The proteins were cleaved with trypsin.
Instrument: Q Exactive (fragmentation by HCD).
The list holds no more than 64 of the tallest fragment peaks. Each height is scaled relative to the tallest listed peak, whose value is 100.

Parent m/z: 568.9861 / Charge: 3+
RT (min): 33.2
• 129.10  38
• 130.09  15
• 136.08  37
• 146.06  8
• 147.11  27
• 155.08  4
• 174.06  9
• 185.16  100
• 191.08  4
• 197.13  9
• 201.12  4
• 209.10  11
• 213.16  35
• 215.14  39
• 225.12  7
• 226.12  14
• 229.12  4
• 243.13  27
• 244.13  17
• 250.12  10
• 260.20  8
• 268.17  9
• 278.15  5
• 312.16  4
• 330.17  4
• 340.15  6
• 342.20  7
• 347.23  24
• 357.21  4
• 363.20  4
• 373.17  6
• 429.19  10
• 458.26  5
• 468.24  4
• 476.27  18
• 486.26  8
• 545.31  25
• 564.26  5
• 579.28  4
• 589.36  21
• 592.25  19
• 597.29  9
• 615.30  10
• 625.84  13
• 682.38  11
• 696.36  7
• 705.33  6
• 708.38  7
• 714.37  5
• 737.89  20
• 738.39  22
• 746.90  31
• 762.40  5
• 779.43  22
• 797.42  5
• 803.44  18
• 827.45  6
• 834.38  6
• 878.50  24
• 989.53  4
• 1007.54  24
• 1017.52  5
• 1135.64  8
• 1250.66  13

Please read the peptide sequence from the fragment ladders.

The precursor, m/z 568.9861 with charge state 3+, has neutral mass 1703.936 Da.

Here is the y series, read from the C-terminus and starting from water plus a proton (19.018):
y1 147.11: +128.09 = K
y2 260.20: +113.09 = L/I
y3 347.23: +87.03 = S
y4 476.27: +129.04 = E
y5 589.36: +113.09 = L/I
y6 779.43: +190.07 = W(+3.99)
y7 878.50: +99.07 = V
y8 1007.54: +129.04 = E
y9 1135.64: +128.10 = K
y10 1250.66: +115.02 = D
From the last y ion up to MH+: 454.28 = an unresolved gap

b ladder, starting at 1.007 for a proton, read from the N-terminus:
b2 213.16: +212.15 = a gap consistent with L/I + V
b3 342.20: +129.04 = E
b? 827.45: +485.25 = an unresolved gap

Given the precursor mass, the b ion at 342.20 and the y ion at 1250.66 break bonds that are 113.09 apart: L/I

Putting the steps together: {212.15}ELDKEVW[+3.9949]LESLK. This is not a full sequence. I and L are not distinguished.

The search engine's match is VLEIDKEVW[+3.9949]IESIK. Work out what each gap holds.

VL weighs 212.152, for the gap of 212.15.
The whole peptide comes to 1703.935 Da, against 1703.936 measured.

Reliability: 0.90
Peak identities: [(129.10, "y1-H2O+"), (130.09, "y1-NH3+"), (147.11, "y1+"), (185.16, "a2+"), (201.12, "internal SI"), (213.16, "b2+"), (215.14, "internal LE-CO"), (225.12, "internal LE-H2O"), (229.12, "internal ID"), (243.13, "internal LE"), (244.13, "internal DK"), (260.20, "y2+"), (312.16, "internal IES-H2O"), (330.17, "internal IES"), (342.20, "b3+"), (347.23, "y3+"), (357.21, "internal IDK"), (373.17, "internal DKE"), (458.26, "y4-H2O+"), (476.27, "y4+"), (486.26, "internal EIDK"), (589.36, "y5+"), (625.84, "y10++"), (682.38, "y11++"), (714.37, "b12-H2O++"), (737.89, "y12-H2O++"), (738.39, "y12-H2O++ M+1"), (746.90, "y12++"), (762.40, "y6-NH3+"), (779.43, "y6+"), (803.44, "y13++"), (827.45, "b7+"), (878.50, "y7+"), (989.53, "y8-H2O+"), (1007.54, "y8+"), (1135.64, "y9+"), (1250.66, "y10+")]